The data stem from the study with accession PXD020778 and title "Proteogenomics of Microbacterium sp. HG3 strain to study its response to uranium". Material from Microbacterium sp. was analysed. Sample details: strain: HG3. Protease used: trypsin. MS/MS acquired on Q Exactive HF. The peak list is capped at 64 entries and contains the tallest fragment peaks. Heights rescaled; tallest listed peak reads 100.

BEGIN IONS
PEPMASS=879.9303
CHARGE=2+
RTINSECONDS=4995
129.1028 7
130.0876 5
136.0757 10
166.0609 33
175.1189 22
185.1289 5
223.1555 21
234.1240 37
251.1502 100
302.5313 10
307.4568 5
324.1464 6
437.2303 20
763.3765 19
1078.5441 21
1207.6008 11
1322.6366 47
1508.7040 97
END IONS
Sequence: LHWDETTLAEMVSAR (prob. 90%)
Mods: none
Formula: C76H119N21O25S
Monoisotopic mass: 1757.8407 Da
Precursor error: +3.1 ppm
Intensity explained: 73%
Cleavages seen: 5 of 14
Residues the ladder does not order: L1-H2, E5-L8, A9-A14
Identified fragments: y1 (175.12), y7 (763.38), y11 (1207.60), y12 (1322.64), y13 (1508.70), b2 (251.15), b3 (437.23), a2 (223.16), int. LA (185.13), int. HW (324.15)